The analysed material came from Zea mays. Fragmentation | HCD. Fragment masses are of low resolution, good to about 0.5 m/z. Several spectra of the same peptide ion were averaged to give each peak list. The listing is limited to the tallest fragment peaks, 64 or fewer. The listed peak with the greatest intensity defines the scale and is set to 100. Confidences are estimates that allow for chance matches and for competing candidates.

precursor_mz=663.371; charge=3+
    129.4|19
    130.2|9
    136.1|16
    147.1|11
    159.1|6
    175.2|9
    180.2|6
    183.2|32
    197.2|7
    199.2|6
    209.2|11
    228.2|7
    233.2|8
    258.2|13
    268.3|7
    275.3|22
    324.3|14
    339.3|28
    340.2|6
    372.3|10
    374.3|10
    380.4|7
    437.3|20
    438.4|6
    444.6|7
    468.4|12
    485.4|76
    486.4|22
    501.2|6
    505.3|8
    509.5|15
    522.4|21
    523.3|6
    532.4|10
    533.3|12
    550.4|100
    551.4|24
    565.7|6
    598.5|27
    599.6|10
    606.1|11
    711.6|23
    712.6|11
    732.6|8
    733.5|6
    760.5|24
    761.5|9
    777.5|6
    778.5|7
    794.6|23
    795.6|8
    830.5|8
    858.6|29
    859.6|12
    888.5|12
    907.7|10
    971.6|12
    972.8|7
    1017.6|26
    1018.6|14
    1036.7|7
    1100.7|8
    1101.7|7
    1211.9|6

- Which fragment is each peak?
  - 147.1: y1 +K
- 275.3: y3 +GA
- 485.4: y5 +PI
- 598.5: y6 +L
- 711.6: y7 +I
- 858.6: y8 +M(ox)
- 971.6: y9 +I
- 1100.7: y10 +E
- 209.2: b2 +HA
- 380.4: b4 +GN
- 437.3: b5 +G
- 550.4: b6 +L
- 324.3: b7²⁺ +P
- 760.5: b8 +I
- 888.5: b9 +Q
- 1017.6: b10 +E
- 509.5: b10²⁺
- 258.2: y3-NH3
- 468.4: y5-NH3
- 606.1: y11-H2O²⁺
- 532.4: b6-H2O
- 533.3: b6-NH3
- 522.4: a6
- 732.6: a8
- 438.4: b5 iso1
- 551.4: b6 iso1
- 599.6: y6 iso1
- 712.6: y7 iso1
- 761.5: b8 iso1
- 859.6: y8 iso1
- 972.8: y9 iso1
- 1018.6: b10 iso1
- 1101.7: y10 iso1

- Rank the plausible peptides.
  HAGNGLPIQEIM(ox)ILPIGAK
Assignment confidence: 0.99

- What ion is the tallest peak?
  m/z 550.4, ion b6, the first 6 residues (HAGNGL), charge 1+.

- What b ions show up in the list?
  b2, b4, b5, b6, b7, b8, b9 and b10.